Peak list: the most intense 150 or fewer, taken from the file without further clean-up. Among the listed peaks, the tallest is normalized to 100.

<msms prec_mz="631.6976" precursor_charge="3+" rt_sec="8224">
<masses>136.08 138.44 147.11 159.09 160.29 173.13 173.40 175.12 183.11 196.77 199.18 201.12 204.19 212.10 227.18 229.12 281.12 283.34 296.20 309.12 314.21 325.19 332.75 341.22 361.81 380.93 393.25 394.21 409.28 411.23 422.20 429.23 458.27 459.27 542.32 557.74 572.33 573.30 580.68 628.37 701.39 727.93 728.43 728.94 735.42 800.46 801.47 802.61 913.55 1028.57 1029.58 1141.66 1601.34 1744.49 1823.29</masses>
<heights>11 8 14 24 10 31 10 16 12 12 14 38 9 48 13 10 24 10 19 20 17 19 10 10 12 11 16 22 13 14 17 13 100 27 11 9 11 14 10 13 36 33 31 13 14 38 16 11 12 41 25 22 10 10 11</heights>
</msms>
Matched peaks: internal-IS-CO = 173.13 | y1 = 175.12 | internal-IS-H2O = 183.11 | internal-II-CO = 199.18 | internal-IS = 201.12 | b3 = 212.10 | internal-II = 227.18 | internal-LD = 229.12 | internal-IIS-H2O = 296.20 | b4-NH3 = 309.12 | internal-IIS = 314.21 | internal-PNI = 325.19 | internal-NII = 341.22 | b5-NH3 = 422.20 | internal-SLLD = 429.23 | y4 = 458.27 | y4+i = 459.27 | y5 = 573.30 | y6 = 701.39 | y13^2 = 727.93 | y13^2+i = 728.43 | y13^2+2i = 728.94 | y7 = 800.46 | y7+i = 801.47 | y8 = 913.55 | y9 = 1028.57 | y9+i = 1029.58 | y10 = 1141.66
Sequence: GGPNIISLLDIVKDPVSR, 65%; alternatively GGPNIISLIDIVKDPVSR, 30%
Observed mass: 1892.071 Da

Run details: Sample: Dicentrarchus labrax. Sample details: material: liver; time: 85 days of feeding. Digestion was done with trypsin. What were the spectra measured on? Q Exactive.